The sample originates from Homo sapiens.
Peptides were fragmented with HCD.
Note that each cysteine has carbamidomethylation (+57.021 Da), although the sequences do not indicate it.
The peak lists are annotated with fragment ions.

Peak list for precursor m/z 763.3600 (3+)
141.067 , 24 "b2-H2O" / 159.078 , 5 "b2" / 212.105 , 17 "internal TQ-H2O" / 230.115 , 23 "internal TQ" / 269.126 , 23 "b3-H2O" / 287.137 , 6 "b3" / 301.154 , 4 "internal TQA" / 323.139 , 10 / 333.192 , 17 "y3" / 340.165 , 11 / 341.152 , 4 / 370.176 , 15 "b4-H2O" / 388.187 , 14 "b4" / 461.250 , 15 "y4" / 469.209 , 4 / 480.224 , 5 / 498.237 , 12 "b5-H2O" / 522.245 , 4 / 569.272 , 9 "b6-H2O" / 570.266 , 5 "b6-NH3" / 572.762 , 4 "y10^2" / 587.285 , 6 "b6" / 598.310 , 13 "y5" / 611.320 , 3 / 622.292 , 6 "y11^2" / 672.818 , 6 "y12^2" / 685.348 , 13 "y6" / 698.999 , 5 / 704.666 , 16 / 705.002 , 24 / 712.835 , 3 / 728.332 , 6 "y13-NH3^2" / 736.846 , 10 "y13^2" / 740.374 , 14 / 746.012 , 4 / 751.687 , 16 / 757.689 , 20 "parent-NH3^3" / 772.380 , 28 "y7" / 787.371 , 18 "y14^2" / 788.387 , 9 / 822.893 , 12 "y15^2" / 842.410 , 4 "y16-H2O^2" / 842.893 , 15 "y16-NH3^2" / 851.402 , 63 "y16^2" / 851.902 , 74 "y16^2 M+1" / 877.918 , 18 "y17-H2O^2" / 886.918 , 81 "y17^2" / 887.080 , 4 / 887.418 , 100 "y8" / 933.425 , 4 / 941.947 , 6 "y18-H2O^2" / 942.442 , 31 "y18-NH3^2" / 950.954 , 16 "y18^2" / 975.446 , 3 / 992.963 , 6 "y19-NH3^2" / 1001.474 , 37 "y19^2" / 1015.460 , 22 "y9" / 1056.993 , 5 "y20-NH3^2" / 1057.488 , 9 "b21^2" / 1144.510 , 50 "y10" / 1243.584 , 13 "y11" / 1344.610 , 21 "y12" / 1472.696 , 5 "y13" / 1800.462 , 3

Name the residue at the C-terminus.
R, arginine.

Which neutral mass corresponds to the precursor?
2287.058 Da, which is the difference m/z − 1.00728 multiplied by 3.

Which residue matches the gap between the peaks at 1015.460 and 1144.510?
That is a gap of 129.050, so it matches glutamate (E) (residue mass 129.043).

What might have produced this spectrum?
{"GTQTQAGATQTVEQDSSHQTGR": 0.99}

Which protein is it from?
Cornulin (CRNN, Q9UBG3), residues 231 to 252.

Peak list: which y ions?
y3, y4, y5, y6, y7, y8, y9, y10, y11, y12, y13, y14, y15, y16, y17, y18 and y19.